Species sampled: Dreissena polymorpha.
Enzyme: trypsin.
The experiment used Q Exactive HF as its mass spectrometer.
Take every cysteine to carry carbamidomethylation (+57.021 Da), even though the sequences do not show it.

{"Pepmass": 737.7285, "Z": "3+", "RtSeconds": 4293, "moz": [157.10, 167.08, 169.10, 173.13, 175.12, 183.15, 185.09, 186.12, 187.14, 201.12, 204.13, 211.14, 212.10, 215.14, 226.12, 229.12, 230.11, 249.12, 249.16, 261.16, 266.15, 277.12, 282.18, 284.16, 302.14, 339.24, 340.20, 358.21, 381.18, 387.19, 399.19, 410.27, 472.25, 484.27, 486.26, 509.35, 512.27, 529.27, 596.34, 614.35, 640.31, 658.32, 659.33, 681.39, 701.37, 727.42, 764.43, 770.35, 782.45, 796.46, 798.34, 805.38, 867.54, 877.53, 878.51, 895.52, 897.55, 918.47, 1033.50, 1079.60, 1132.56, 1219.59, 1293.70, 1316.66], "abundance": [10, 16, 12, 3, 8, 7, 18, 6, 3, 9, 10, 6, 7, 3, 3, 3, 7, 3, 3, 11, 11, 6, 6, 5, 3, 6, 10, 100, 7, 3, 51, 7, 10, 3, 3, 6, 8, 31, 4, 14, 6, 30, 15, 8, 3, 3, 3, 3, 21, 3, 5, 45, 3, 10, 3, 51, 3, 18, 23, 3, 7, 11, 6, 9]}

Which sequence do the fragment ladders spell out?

Neutral precursor mass: 2210.164 Da, from m/z 737.7285 at charge 3+.

y fragments, read from the C-terminus, starting with one water and one proton (19.018):
y2 204.13: +185.11 = a gap (could be G + K, in either order)
y3 261.16: +57.03 = G
y4 358.21: +97.05 = P
y5 472.25: +114.04 = N
y6 529.27: +57.02 = G
y7 658.32: +129.05 = E
y8 805.38: +147.06 = F
y9 918.47: +113.09 = L/I
y10 1033.50: +115.03 = D
y11 1132.56: +99.06 = V
y12 1219.59: +87.03 = S
y13 1316.66: +97.07 = P
Interval from the last y ion to the full peptide (MH+): 894.51 = unidentified residues

The b ions, taken from the N-terminus, build up from a proton (1.007):
b2 169.10: +168.09 = a gap (could be A + P, in either order)
b3 282.18: +113.08 = L/I
b4 410.27: +128.09 = K
b5 509.35: +99.08 = V
b7 681.39: +172.04 = a gap (could be D + G, in either order)
b8 782.45: +101.06 = T
b9 895.52: +113.07 = L/I
b11 1079.60: +184.08 = a gap (could be P + S, in either order)
b13 1293.70: +214.10 = a gap (could be D + V, in either order)

From these steps alone: (168.09 Da)LKV(172.04 Da)TLPSVDLFEGNPG(185.11 Da). Leu and Ile weigh the same, so both are written L.

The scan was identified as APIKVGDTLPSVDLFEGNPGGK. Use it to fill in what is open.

AP accounts for the 168.09 gap (calc. 168.090).
GD accounts for the 172.04 gap (calc. 172.048).
GK accounts for the 185.11 gap (calc. 185.116).
Whole peptide: calculated 2210.158 Da, measured 2210.164.

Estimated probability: 0.99
What each peak is: internal VG 157.10, internal PS-H2O 167.08, b_2 169.10, internal PI-CO 183.15, internal PS 185.09, y_2-H2O 186.12, internal TL-CO 187.14, internal DL-CO 201.12, y_2 204.13, internal PI 211.14, internal NP 212.10, internal TL 215.14, internal DL 229.12, internal FE-CO 249.12, y_3 261.16, internal PSV-H2O 266.15, internal FE 277.12, b_3 282.18, internal PSV 284.16, internal SVD 302.14, internal PIK 339.24, y_4-H2O 340.20, y_4 358.21, internal GDTL 387.19, internal PSVD 399.19, b_4 410.27, y_5 472.25, b_5 509.35, y_6 529.27, y_7-H2O 640.31, y_7 658.32, b_7 681.39, b_8-H2O 764.43, b_8 782.45, y_8 805.38, b_9 895.52, y_9 918.47, y_10 1033.50, b_11 1079.60, y_11 1132.56, y_12 1219.59, b_13 1293.70, y_13 1316.66